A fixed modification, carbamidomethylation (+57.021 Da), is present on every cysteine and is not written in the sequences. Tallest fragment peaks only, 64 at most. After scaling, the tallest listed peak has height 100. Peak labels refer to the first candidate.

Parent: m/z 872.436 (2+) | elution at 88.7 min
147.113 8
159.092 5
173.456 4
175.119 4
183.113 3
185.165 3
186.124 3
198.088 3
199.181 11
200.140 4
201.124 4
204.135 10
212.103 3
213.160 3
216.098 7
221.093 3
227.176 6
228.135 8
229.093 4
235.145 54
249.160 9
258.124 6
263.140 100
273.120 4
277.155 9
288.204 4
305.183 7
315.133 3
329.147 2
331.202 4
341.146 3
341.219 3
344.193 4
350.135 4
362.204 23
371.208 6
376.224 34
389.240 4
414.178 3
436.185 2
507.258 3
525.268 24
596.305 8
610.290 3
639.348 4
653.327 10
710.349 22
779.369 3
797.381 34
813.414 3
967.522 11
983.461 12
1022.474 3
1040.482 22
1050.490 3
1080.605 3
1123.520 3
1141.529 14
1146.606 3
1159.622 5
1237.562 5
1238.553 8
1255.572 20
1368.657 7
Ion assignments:
- y1, 147.113
- y2, 204.135
- y3, 305.183
- y4, 362.204
- y5, 525.268
- y6, 596.305
- y7, 653.327
- y8, 710.349
- y9, 797.381
- y10, 983.461
- y11, 1040.482
- y12, 1141.529
- y13, 1255.572
- y14, 1368.657
- b2, 263.140
- b3, 376.224
- y2-H2O, 186.124
- y4-H2O, 344.193
- y5-H2O, 507.258
- y9-H2O, 779.369
- y11-H2O, 1022.474
- y12-H2O, 1123.520
- y13-H2O, 1237.562
- y13-NH3, 1238.553
- a2, 235.145
- internal NT-H2O, 198.088
- internal LI-CO, 199.181
- internal IN-CO, 200.140
- internal NT, 216.098
- internal YG, 221.093
- internal LI, 227.176
- internal IN, 228.135
- internal YL-CO, 249.160
- internal NTG, 273.120
- internal YL, 277.155
- internal LIN, 341.219
- W immonium, 159.092
Assignment: VYLINTGWSGGAYGTGK
Certainty: 0.99
Elemental formula: C80H118N20O24; Calculated mass: 1742.8628 Da; Share of listed intensity explained: 83%; Backbone bonds with an ion: 15 of 16; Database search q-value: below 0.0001; Protein: Phosphoenolpyruvate carboxykinase (ATP) (pckA, Q8REI2); Protein positions: 416-432; Taxon: Fusobacterium nucleatum

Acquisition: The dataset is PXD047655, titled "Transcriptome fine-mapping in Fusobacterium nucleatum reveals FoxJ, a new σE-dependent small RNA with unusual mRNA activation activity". In terms of species, the sample is from Fusobacterium nucleatum subsp. nucleatum ATCC 23726. Enzyme used for proteolysis: trypsin. Peptides were fragmented with HCD and the spectra were recorded on Orbitrap Fusion.